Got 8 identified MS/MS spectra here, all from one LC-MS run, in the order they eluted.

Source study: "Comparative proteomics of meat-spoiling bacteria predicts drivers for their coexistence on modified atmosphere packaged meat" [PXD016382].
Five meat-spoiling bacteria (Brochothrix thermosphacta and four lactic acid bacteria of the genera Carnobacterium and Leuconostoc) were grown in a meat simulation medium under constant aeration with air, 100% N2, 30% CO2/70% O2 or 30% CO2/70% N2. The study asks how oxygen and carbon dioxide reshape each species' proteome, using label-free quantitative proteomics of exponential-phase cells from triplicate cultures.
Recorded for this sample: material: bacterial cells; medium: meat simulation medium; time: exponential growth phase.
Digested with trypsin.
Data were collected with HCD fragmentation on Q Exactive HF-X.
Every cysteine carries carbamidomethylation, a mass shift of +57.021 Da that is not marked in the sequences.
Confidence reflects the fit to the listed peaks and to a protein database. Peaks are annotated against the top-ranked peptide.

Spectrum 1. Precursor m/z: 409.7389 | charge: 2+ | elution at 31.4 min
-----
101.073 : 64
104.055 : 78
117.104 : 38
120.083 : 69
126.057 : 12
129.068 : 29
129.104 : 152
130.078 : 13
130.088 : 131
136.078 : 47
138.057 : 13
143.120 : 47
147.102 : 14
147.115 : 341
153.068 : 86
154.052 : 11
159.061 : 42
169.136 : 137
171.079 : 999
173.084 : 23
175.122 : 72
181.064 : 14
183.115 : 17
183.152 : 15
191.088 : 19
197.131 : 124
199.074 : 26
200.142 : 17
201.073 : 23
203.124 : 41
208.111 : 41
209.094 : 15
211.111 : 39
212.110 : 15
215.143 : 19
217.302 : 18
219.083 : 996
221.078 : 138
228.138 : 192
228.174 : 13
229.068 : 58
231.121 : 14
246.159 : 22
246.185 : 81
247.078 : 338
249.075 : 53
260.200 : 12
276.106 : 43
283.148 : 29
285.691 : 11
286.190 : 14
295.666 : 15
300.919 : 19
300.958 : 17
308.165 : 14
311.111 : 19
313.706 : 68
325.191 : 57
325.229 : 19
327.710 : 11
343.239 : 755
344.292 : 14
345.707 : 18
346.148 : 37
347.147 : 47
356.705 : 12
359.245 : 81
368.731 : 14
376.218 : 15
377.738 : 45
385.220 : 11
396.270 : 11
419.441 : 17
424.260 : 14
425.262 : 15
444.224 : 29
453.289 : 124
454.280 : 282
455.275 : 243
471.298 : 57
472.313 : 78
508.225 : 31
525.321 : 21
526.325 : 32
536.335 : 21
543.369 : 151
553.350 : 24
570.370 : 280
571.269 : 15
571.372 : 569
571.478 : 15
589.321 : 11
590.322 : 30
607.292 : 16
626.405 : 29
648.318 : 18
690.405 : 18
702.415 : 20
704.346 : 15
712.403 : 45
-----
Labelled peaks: a2 at 101.07 | Imm-M at 104.06 | b2 at 129.07 | y1 at 175.12 | y2 at 246.16 | b3 at 276.11 | y6-CH4SO^2 at 313.71 | y6^2 at 345.71 | b4 at 347.15 | y3 at 359.25 | prec-CH4SO^2 at 377.74 | y5 at 543.37 | y6-CH4SO at 626.41 | y6 at 690.41
Match: GAM[Oxidation]AIIAR
Match probability: 0.90
Monoisotopic mass: 817.4480 Da; Error: +18.6 ppm; Order not shown by the fragments: G1-A2
Looks chimeric with: DMVQPVK [z=2] - y1 at 147.12 | y2 at 246.19 | b2 at 247.08 | y3 at 343.24 | b3 at 346.15 | y4 at 471.30 | y5 at 570.37

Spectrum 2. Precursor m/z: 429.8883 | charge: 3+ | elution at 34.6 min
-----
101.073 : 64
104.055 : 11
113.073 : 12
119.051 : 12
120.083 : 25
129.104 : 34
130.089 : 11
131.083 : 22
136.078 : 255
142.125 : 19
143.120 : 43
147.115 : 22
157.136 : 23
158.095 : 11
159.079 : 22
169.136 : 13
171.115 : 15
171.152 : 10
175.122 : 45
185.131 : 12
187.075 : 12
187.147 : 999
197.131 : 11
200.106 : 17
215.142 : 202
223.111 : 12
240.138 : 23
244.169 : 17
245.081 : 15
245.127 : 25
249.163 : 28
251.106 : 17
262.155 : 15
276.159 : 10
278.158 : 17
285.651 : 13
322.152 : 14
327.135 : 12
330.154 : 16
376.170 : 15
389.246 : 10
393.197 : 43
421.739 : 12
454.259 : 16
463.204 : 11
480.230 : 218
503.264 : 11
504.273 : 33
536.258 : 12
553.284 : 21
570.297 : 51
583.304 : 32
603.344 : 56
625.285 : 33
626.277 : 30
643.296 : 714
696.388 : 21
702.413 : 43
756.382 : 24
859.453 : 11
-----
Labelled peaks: Imm-Y at 136.08 | a2 at 157.14 | y1-NH3 at 158.10 | y1 at 175.12 | b2 at 185.13 | y4 at 454.26 | y5 at 583.30 | y6 at 696.39 | y7 at 859.45
Match: IADEYIEAHAR
Match probability: 0.90
Monoisotopic mass: 1286.6255 Da; Error: +13.6 ppm; Order not shown by the fragments: I1-A2, D3-E4, A8-A10

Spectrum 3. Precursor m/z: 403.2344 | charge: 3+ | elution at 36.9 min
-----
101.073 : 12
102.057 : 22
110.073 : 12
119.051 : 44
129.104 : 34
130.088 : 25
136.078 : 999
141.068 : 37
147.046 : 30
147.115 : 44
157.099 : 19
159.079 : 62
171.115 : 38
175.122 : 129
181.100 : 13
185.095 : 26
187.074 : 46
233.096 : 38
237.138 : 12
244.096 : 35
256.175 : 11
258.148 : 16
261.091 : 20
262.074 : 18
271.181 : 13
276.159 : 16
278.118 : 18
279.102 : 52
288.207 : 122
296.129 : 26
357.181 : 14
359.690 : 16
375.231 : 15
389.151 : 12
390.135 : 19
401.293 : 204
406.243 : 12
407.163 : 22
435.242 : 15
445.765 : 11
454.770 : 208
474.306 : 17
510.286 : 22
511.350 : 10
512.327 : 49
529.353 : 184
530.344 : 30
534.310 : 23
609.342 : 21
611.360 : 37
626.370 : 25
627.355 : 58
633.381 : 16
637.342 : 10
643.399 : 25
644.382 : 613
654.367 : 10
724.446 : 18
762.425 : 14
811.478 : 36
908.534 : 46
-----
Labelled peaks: Imm-E at 102.06 | Imm-H at 110.07 | y1-H2O at 129.10 | y1-NH3 at 130.09 | y1 at 147.12 | b2 at 171.12 | y2-H2O at 258.15 | y2 at 276.16 | y3 at 375.23 | y7^2 at 406.24 | y8-H2O^2 at 445.77 | y8^2 at 454.77 | y9-H2O^2 at 510.29 | y5 at 611.36 | y6 at 724.45 | y7 at 811.48 | y8 at 908.53
Match: IGEPSIHVVEK
Match probability: 0.90
Monoisotopic mass: 1206.6608 Da; Error: +17.0 ppm; Order not shown by the fragments: I1-G2, H7-V8

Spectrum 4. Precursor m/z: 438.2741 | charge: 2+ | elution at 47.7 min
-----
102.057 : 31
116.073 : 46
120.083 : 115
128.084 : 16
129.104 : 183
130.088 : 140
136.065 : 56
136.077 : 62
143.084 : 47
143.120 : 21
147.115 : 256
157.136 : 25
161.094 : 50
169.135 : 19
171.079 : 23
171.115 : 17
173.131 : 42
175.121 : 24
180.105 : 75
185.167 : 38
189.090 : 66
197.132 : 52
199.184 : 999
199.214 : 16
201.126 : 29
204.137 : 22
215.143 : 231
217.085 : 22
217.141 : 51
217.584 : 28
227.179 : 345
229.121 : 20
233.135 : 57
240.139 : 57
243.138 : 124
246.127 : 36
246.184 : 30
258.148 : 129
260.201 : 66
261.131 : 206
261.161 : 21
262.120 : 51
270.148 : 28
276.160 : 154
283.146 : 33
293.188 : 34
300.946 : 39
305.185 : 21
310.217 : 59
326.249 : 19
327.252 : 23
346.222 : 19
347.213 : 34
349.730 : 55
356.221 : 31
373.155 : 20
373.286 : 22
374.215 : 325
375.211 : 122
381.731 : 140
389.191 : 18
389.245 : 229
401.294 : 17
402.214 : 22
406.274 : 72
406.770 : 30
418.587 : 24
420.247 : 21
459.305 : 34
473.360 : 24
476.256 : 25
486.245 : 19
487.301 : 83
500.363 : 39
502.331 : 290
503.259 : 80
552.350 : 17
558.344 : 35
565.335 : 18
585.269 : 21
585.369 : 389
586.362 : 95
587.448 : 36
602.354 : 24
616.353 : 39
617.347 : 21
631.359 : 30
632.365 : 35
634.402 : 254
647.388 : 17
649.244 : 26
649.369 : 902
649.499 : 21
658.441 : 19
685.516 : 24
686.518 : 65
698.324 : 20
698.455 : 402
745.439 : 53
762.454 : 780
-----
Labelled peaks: Imm-E at 102.06 | y1-H2O at 129.10 | y1-NH3 at 130.09 | y1 at 147.12 | a2 at 199.18 | int LE-CO at 215.14 | b2 at 227.18 | int LM[Oxidation]-CO at 233.14 | int LE at 243.14 | y2-H2O at 258.15 | int LM[Oxidation] at 261.13 | y2 at 276.16 | b3-CH4SO at 310.22 | a3 at 346.22 | y6-CH4SO^2 at 349.73 | int LLE at 356.22 | b3 at 374.22 | y6^2 at 381.73 | y3 at 389.25 | prec-CH4SO^2 at 406.27 | a4 at 459.31 | b4 at 487.30 | y4 at 502.33 | int M[Oxidation]LLE at 503.26 | y5-CH4SO at 585.37 | y5-H2O at 631.36 | y5 at 649.37 | y6-CH4SO at 698.46 | y6 at 762.45
Match: ILM[Oxidation]LLEK
Match probability: 0.99
Monoisotopic mass: 874.5198 Da; Error: +15.8 ppm; Order not shown by the fragments: none

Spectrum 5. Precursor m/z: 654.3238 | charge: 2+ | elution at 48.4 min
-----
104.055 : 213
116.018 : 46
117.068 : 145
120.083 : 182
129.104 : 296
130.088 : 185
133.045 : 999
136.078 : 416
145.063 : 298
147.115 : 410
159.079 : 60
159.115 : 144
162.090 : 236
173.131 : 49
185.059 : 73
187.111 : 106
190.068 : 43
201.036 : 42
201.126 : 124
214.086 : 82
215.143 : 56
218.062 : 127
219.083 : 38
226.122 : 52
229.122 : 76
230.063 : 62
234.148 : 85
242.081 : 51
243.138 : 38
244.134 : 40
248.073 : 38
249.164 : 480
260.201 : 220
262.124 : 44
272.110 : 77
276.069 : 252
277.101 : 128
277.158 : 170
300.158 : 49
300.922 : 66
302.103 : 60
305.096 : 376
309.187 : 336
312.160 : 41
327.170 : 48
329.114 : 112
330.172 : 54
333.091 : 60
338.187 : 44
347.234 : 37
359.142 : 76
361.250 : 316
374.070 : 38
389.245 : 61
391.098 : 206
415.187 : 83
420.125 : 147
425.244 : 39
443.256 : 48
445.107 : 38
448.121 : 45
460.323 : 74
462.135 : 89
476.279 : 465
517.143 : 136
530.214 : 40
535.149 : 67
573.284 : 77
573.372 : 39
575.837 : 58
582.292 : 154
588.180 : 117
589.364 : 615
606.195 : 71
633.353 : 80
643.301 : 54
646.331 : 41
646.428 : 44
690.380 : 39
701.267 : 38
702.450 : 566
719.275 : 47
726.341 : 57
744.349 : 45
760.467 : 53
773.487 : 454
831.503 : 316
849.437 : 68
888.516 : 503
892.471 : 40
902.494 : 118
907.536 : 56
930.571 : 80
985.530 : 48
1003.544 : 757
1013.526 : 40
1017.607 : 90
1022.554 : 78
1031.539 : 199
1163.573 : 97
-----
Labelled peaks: a2 at 117.07 | y1-H2O at 129.10 | y1-NH3 at 130.09 | Imm-C(cam) at 133.05 | b2 at 145.06 | y1 at 147.12 | int GC-CO at 190.07 | int LD-CO at 201.13 | int TI at 215.14 | int GC at 218.06 | int LD at 229.12 | int CD-CO at 248.07 | y2 at 260.20 | int CD at 276.07 | a3 at 277.10 | int DAL at 300.16 | int DDA at 302.10 | b3 at 305.10 | int LDT-H2O at 312.16 | int LDT at 330.17 | int GCD at 333.09 | y3 at 361.25 | int CDD at 391.10 | int DDAL at 415.19 | b4 at 420.13 | int LLDT at 443.26 | int GCDD at 448.12 | int CDDA at 462.14 | y4 at 476.28 | b5-H2O at 517.14 | b5 at 535.15 | y10-H2O^2 at 573.28 | y10^2 at 582.29 | b6-H2O at 588.18 | y5 at 589.36 | b6 at 606.20 | b7-H2O at 701.27 | y6 at 702.45 | b7 at 719.28 | y7 at 773.49 | y8 at 888.52 | y9-H2O at 985.53 | y9 at 1003.54 | y10 at 1163.57
Match: SGCDDALLDTIK
Match probability: 0.99
Monoisotopic mass: 1306.6075 Da; Error: +19.5 ppm; Order not shown by the fragments: S1-G2

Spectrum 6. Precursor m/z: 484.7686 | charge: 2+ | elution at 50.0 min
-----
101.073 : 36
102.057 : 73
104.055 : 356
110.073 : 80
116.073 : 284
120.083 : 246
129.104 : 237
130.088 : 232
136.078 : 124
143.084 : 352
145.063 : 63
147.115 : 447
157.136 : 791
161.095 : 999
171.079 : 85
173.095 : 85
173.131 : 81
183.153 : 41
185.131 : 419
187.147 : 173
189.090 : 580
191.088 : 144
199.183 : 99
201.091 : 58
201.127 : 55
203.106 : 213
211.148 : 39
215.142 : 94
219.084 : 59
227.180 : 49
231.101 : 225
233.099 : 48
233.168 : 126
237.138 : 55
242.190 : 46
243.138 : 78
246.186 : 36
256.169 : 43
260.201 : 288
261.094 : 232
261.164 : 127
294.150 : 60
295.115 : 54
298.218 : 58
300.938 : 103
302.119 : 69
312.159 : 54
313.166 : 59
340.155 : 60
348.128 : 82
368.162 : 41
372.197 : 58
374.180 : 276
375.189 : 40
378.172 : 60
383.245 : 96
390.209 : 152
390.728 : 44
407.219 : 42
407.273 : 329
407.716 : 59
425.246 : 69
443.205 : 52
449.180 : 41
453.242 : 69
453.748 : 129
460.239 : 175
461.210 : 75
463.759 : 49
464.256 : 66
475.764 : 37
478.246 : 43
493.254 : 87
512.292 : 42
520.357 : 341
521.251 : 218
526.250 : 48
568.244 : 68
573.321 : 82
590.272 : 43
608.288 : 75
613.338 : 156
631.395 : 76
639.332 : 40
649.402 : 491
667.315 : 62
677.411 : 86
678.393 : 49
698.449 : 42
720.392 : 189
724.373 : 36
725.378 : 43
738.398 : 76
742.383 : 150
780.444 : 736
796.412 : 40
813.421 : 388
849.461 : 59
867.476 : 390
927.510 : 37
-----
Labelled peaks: Imm-E at 102.06 | Imm-M at 104.06 | Imm-F at 120.08 | y1-H2O at 129.10 | y1-NH3 at 130.09 | y1 at 147.12 | a2 at 161.10 | b2-H2O at 171.08 | b2 at 189.09 | y2-H2O at 242.19 | y2 at 260.20 | b3-H2O at 302.12 | int SME at 348.13 | int EIF-H2O at 372.20 | int MEI at 374.18 | int EIF at 390.21 | y6^2 at 390.73 | y3 at 407.27 | b4 at 449.18 | int SMEI at 461.21 | prec-H2O^2 at 475.76 | y4 at 520.36 | int MEIF at 521.25 | y5-H2O at 631.40 | y5 at 649.40 | y6 at 780.44 | y7-H2O at 849.46 | y7 at 867.48
Match: TSMEIFIK
Match probability: 0.99
Monoisotopic mass: 967.5049 Da; Error: +18.4 ppm; Order not shown by the fragments: none

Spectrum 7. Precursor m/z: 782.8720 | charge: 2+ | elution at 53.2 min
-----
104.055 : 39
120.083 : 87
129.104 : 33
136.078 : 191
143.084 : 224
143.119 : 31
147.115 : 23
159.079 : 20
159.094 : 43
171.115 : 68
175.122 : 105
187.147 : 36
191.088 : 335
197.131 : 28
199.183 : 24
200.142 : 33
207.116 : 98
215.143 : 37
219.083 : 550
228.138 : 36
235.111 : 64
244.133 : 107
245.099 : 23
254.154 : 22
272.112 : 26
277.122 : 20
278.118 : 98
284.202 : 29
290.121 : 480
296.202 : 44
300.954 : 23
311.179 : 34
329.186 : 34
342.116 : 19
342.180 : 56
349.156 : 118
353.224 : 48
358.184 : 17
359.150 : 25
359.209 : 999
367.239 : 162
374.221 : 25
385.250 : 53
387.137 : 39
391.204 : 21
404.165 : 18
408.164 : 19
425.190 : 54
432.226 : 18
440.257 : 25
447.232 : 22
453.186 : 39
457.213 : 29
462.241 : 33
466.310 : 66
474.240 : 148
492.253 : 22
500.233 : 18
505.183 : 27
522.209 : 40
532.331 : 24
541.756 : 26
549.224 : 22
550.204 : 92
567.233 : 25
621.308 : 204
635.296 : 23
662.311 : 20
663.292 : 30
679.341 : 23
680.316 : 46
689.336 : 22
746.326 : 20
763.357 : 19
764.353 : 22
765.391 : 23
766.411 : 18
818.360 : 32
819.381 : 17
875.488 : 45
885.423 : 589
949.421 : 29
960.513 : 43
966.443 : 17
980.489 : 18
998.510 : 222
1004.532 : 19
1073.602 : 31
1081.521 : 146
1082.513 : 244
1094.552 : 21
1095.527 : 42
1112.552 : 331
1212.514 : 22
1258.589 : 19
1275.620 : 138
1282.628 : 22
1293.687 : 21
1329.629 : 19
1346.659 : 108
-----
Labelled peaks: Imm-M at 104.06 | Imm-F at 120.08 | Imm-Y at 136.08 | y1 at 175.12 | int LT-CO at 187.15 | a2 at 191.09 | int LT-H2O at 197.13 | int NL-CO at 200.14 | int AY-CO at 207.12 | int LT at 215.14 | b2 at 219.08 | int NL at 228.14 | int AY at 235.11 | b3-H2O at 272.11 | int YN at 278.12 | b3 at 290.12 | y3-NH3 at 342.18 | int AYN at 349.16 | y3 at 359.21 | int YNL at 391.20 | a4 at 425.19 | b4 at 453.19 | y4-NH3 at 457.21 | int AYNL at 462.24 | y4 at 474.24 | b5-H2O at 549.22 | b5-NH3 at 550.20 | b5 at 567.23 | y5 at 621.31 | b6-H2O at 662.31 | b6-NH3 at 663.29 | b6 at 680.32 | b7-H2O at 763.36 | y7 at 885.42 | y8-H2O at 980.49 | y8 at 998.51 | y9-H2O at 1094.55 | y9-NH3 at 1095.53 | y9 at 1112.55 | y10-NH3 at 1258.59 | y10 at 1275.62 | y11-NH3 at 1329.63 | y11 at 1346.66
Match: SMAYNLTYFDPSR
Match probability: 0.99
Monoisotopic mass: 1563.7028 Da; Error: +17.0 ppm; Order not shown by the fragments: S1-M2, T7-Y8, P11-S12
Looks chimeric with: SALGYIDTVNEAIAK [z=2] - y1 at 147.12 | b2 at 159.08 | b4 at 329.19 | b5 at 492.25 | y9 at 960.51 | y10 at 1073.60 | y12 at 1293.69

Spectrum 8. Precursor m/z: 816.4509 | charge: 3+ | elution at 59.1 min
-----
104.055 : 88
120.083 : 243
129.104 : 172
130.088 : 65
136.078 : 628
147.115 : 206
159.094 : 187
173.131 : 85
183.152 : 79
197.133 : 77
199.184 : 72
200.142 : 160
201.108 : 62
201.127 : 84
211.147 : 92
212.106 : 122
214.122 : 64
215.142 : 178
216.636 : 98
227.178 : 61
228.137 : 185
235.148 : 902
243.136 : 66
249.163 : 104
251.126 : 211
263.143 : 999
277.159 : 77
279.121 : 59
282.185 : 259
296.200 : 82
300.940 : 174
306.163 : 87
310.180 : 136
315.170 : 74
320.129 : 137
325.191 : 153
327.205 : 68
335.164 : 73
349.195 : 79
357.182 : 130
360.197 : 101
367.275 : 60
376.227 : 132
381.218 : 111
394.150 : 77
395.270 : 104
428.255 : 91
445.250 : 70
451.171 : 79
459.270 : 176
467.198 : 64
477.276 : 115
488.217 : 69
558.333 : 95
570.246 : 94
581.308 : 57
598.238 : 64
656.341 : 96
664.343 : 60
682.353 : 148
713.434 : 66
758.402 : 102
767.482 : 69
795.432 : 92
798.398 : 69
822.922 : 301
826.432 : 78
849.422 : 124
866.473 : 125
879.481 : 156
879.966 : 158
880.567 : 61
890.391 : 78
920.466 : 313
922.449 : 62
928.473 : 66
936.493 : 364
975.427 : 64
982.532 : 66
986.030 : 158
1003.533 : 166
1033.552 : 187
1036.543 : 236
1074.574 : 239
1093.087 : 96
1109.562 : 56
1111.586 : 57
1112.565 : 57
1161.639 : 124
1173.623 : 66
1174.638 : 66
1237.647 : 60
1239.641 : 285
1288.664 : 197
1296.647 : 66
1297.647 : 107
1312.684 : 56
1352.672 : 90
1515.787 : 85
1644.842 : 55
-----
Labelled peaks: y1-H2O at 129.10 | y1-NH3 at 130.09 | Imm-Y at 136.08 | y1 at 147.12 | int TV-CO at 173.13 | int LT-H2O at 197.13 | int NI-CO at 200.14 | int TV at 201.13 | int VN at 214.12 | int LT at 215.14 | int NI at 228.14 | a2 at 235.15 | int IE at 243.14 | int YL-CO at 249.16 | b2 at 263.14 | int YL at 277.16 | y2 at 310.18 | int TVN at 315.17 | int VNI at 327.21 | int NIE at 357.18 | b3 at 376.23 | y3 at 381.22 | int LTVN at 428.26 | b4-H2O at 459.27 | b4 at 477.28 | b5-H2O at 558.33 | y5 at 581.31 | y6-H2O at 664.34 | y6 at 682.35 | y14^2 at 758.40 | y7 at 795.43 | y15^2 at 822.92 | y8 at 866.47 | y16^2 at 879.48 | y17^2 at 936.49 | y18^2 at 986.03 | y9 at 1003.53 | y19^2 at 1036.54 | y10 at 1074.57 | y20^2 at 1093.09 | y11 at 1173.62 | y21^2 at 1174.64 | y12 at 1288.66 | y14 at 1515.79 | y15 at 1644.84
Match: VYLTVNIENIDVAHAITAEAYK
Match probability: 0.90
Monoisotopic mass: 2446.2744 Da; Error: +23.1 ppm; Order not shown by the fragments: N9-I10, A18-E19